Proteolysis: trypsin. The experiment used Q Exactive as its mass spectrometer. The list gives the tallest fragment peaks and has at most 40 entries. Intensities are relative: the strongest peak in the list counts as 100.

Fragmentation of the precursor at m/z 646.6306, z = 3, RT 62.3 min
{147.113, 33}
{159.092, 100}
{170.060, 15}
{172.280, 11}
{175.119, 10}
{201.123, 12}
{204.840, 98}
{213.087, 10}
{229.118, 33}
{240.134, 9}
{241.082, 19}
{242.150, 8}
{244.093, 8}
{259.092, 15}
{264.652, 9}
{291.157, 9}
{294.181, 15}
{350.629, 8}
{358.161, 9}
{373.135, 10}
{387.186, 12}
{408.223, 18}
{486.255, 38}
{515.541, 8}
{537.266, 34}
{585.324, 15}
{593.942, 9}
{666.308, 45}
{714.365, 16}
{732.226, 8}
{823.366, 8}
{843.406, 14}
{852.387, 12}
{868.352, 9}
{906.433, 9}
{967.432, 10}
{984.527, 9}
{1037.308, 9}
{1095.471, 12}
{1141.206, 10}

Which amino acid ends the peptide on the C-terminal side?
It is lysine (K).

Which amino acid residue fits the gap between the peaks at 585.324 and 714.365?
The interval measures 129.041 and matches glutamate (E), residue mass 129.043.

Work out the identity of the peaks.
- 147.113: y1 +K
- 294.181: y2 +F
- 408.223: y3 +N
- 537.266: y4 +E
- 666.308: y5 +E
- 852.387: y6 +W
- 1095.471: y8 +EN
- 387.186: b3 +KEE
- 486.255: b4 +V
- 585.324: b5 +V
- 714.365: b6 +E
- 843.406: b7 +E
- 240.134: b2-H2O
- 201.123: internal EV-CO
- 229.118: internal EV
- 241.082: internal EE-H2O
- 244.093: internal EN
- 259.092: internal EE
- 358.161: internal EEV
- 373.135: internal EEN
- 159.092: Imm-W

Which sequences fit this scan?
KEEVVEEENWEENFK - confident

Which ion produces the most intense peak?
That's Imm-W at m/z 159.092, in other words the immonium ion of tryptophan.

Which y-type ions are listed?
y1, y2, y3, y4, y5, y6 and y8.

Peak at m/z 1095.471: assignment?
The peak at m/z 1095.471 is y8: the last 8 residues (ENWEENFK), charge 1+.

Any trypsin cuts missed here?
1, on the C-terminal side of K1.